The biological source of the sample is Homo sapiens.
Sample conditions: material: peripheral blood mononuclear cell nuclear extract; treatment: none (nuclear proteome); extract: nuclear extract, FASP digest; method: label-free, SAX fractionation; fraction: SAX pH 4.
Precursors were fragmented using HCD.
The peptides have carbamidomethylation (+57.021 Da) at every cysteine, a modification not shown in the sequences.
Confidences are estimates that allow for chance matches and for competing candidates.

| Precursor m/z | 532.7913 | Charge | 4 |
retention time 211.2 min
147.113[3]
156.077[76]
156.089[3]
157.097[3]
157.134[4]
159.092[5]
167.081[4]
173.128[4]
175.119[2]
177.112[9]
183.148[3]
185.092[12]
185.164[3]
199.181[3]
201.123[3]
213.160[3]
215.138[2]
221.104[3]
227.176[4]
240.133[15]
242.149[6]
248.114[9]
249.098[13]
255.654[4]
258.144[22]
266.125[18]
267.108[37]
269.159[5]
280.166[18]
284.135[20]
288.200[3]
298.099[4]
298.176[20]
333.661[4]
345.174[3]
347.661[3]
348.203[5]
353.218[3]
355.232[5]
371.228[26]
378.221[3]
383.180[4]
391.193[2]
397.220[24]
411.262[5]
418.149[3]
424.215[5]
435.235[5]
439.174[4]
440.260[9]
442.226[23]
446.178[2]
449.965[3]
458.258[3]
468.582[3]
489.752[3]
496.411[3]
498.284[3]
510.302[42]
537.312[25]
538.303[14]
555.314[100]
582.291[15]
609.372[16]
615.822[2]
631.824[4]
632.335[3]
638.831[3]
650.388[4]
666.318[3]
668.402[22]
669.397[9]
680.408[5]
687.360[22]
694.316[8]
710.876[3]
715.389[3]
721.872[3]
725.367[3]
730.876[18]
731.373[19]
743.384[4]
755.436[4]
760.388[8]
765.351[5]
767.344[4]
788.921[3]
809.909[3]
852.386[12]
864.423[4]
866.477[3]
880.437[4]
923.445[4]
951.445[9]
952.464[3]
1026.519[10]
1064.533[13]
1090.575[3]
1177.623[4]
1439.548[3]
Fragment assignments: y_1 at 156.077 | y_2 at 284.135 | y_3 at 397.220 | y_4 at 510.302 | y_4²⁺ at 255.654 | y_5 at 609.372 | y_6 at 680.408 | y_7 at 866.477 | y_8 at 1026.519 | y_9²⁺ at 582.291 | y_10²⁺ at 638.831 | y_11²⁺ at 687.360 | y_12²⁺ at 730.876 | b_2 at 258.144 | b_4 at 442.226 | b_5 at 555.314 | b_6 at 668.402 | b_7 at 755.436 | b_7²⁺ at 378.221 | b_11²⁺ at 631.824 | b_13²⁺ at 760.388 | y_2-H2O at 266.125 | y_2-NH3 at 267.108 | y_12-H2O²⁺ at 721.872 | b_2-H2O at 240.133 | b_4-H2O at 424.215 | b_5-H2O²⁺ at 269.159 | b_6-H2O at 650.388 | int(PS-CO) at 157.097 | int(PS-H2O) at 167.081 | int(SL-CO) at 173.128 | int(PS) at 185.092 | int(VL-CO) at 185.164 | int(LL-CO) at 199.181 | int(SL) at 201.123 | int(VL) at 213.160 | int(LL) at 227.176 | int(LQ) at 242.149 | int(PSL-H2O) at 280.166 | int(HC) at 298.099 | int(PSL) at 298.176 | int(PLH) at 348.203 | int(LLQ) at 355.232 | int(PSLL) at 411.262 | int(SPLH) at 435.235 | int(PLHCW) at 694.316 | int(PLHCWA) at 765.351 | immonium W at 159.092 | y_12²⁺+i at 731.373
Rank 1: KEPSLLSPLHCWAVLLQH
Confidence in the match: confident, 99%
Other candidates: none
Precursor error: +2.9 ppm | Explained intensity: 71% | Backbone bonds with an ion: 15 of 17 | Order not fixed by the main ion series: K1-E2, P3-S4